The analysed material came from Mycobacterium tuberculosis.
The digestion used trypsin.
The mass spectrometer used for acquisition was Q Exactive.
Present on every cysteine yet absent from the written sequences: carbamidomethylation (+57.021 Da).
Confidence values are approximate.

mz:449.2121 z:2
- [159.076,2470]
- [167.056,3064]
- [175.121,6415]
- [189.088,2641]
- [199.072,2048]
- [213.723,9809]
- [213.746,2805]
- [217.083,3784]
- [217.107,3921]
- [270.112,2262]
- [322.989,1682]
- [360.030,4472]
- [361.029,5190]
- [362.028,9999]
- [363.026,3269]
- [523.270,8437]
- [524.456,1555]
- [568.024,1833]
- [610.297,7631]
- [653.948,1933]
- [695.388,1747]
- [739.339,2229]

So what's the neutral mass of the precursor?
896.410 Da, found by subtracting 1.00728 from the m/z and multiplying the difference by 2.

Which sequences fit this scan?
ASESPNHR
Chance of being right: 99%

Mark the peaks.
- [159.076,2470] [b2]
- [167.056,3064] [?]
- [175.121,6415] [y1]
- [189.088,2641] [?]
- [199.072,2048] [?]
- [213.723,9809] [?]
- [213.746,2805] [?]
- [217.083,3784] [?]
- [217.107,3921] [?]
- [270.112,2262] [b3-H2O]
- [322.989,1682] [?]
- [360.030,4472] [?]
- [361.029,5190] [?]
- [362.028,9999] [?]
- [363.026,3269] [?]
- [523.270,8437] [y4]
- [524.456,1555] [?]
- [568.024,1833] [?]
- [610.297,7631] [y5]
- [653.948,1933] [?]
- [695.388,1747] [?]
- [739.339,2229] [y6]